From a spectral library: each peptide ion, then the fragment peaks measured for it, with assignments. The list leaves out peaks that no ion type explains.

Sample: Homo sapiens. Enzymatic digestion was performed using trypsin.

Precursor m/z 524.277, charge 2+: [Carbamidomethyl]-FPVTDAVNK
261.154;16 y2 | 288.118;20 int(TDA) | 298.175;32 int(PVT) | 302.149;18 b2 | 431.259;28 y4
484.240;32 int(PVTDA) | 529.268;20 y5-NH3 | 546.282;39 y5 | 746.404;100 y7 | 843.461;60 y8
Chance of being right: 85%

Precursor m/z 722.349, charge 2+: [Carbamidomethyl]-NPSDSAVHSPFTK
252.098;13 b2-NH3 | 339.128;9 b3-NH3 | 356.163;12 b3 | 453.174;16 b4-H2O | 471.178;19 b4
487.264;8 y9++ | 492.281;74 y4 | 540.198;16 b5-H2O | 579.279;13 y11-H2O++ | 579.315;51 y5
627.807;12 y12-H2O++ | 629.247;16 b6 | 636.814;100 y12++ | 713.333;22 precursor-H2O++ | 713.836;89 precursor-NH3++
716.375;55 y6 | 815.439;11 y7 | 848.347;9 b8-NH3 | 886.469;13 y8 | 935.389;12 b9-NH3
973.511;31 y9 | 1175.565;23 y11 | 1196.531;14 b11 | 1272.629;11 y12
Chance of being right: 85%

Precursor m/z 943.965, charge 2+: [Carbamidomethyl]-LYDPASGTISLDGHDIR
288.201;8 y2 | 306.179;42 a2 | 334.171;14 b2 | 371.155;8 int(DPAS) | 403.229;8 y3
449.202;65 b3 | 597.305;22 y5 | 617.295;20 b5 | 704.316;9 b6 | 712.331;10 y6
719.867;100 y14++ | 777.381;8 y15++ | 825.421;11 y7 | 844.375;9 b8-H2O | 858.910;11 y16++
862.395;7 b8 | 894.429;7 y8-H2O | 912.456;6 y8 | 934.965;8 precursor-H2O++ | 935.455;9 precursor-NH3++
1183.602;24 y11 | 1438.738;38 y14
Chance of being right: 90%